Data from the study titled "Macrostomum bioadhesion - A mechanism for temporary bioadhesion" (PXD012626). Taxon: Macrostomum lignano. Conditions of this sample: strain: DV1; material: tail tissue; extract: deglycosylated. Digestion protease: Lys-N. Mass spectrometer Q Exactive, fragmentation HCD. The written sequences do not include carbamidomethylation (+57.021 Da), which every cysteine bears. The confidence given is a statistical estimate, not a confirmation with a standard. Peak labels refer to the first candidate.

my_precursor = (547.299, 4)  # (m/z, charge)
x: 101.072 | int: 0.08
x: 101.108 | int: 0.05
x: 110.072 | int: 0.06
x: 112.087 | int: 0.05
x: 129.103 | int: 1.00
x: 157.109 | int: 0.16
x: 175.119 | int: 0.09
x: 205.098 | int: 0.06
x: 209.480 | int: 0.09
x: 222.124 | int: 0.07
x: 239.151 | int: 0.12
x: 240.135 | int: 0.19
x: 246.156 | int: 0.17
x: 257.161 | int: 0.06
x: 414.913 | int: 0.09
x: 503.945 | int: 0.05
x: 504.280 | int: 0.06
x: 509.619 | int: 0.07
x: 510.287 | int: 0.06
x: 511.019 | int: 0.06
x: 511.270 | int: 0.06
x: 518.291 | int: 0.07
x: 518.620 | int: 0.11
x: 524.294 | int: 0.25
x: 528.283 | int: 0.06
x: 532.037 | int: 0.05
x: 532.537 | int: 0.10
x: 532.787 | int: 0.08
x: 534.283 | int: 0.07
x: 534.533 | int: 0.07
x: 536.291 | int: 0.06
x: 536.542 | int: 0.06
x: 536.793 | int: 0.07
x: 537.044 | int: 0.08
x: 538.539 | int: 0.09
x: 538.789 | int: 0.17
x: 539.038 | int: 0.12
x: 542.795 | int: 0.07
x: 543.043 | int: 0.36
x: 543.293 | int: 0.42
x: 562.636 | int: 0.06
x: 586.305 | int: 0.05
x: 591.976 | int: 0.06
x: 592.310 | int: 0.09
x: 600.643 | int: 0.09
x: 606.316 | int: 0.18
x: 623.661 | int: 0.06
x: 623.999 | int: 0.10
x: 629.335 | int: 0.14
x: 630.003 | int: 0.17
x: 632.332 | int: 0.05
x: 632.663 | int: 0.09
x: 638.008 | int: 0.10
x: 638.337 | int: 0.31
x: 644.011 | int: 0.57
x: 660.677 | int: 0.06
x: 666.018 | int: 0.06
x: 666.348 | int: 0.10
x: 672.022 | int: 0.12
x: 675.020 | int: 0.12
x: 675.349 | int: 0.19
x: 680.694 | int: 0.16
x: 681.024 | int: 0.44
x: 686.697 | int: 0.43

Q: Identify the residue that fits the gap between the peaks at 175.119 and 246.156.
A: Spacing 71.037 -> alanine (A), residue mass 71.037.

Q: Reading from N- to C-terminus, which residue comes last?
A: Arginine (R).

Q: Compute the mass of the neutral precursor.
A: 2185.167 Da, the result of (m/z minus 1.00728) times 4.

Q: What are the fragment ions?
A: 101.072 = immonium Q, 101.108 = a1, 112.087 = immonium R-NH3, 157.109 = y1-H2O, 175.119 = y1, 239.151 = b2-H2O, 240.135 = b2-NH3, 246.156 = y2, 257.161 = b2, 414.913 = y10+++, 524.294 = y13+++, 542.795 = p-H2O++++, 543.043 = p-NH3++++, 543.293 = p-NH3++++ M+1, 562.636 = y14+++, 586.305 = b10++, 606.316 = y15+++, 644.011 = y16+++, 686.697 = y17+++

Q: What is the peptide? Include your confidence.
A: KQLMDQAEARRTRAREAR
Certainty: firm
Other candidates: none

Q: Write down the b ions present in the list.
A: b2 and b10.

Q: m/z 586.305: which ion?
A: The peak at m/z 586.305 is b10++: the first 10 residues (KQLMDQAEAR), charge 2+.